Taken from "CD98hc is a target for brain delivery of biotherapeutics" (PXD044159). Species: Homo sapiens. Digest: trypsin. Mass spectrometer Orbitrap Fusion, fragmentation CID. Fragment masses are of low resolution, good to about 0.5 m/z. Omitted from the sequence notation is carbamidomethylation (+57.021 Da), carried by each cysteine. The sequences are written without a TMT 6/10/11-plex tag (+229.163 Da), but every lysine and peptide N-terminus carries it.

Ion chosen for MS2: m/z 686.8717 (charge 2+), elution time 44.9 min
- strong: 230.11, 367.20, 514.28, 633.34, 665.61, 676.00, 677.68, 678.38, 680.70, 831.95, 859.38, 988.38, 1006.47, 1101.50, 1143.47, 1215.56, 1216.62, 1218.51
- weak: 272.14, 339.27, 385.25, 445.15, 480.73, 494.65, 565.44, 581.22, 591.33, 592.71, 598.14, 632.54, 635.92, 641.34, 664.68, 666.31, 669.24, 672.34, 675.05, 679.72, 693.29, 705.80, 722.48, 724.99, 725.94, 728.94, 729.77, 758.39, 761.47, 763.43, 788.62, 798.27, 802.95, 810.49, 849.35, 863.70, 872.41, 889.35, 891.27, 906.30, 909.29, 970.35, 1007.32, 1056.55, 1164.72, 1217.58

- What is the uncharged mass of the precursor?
  In daltons, 1371.729, from (m/z − 1.00728) × 2.

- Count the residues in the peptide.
  Residue count: 9.

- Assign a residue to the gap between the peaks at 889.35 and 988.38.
  The residue mass of valine (V) is 99.07, which matches the gap of 99.03.

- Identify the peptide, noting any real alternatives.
  1) HFTCNVLPR: 99%

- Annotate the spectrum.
  * 272.14 = y2 +PR
* 385.25 = y3 +L
* 758.39 = y6 +CNV
* 859.38 = y7 +T
* 1006.47 = y8 +F
* 367.20 = b1 +H
* 514.28 = b2 +F
* 889.35 = b5 +TCN
* 988.38 = b6 +V
* 1101.50 = b7 +L
* 872.41 = b5-NH3
* 970.35 = b6-H2O
* 339.27 = a1
* 677.68 = prec-H2O^2+
* 1007.32 = y8 isotope

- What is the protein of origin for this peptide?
  1,4-alpha-glucan-branching enzyme (GBE1, Q04446), residues 218 to 226.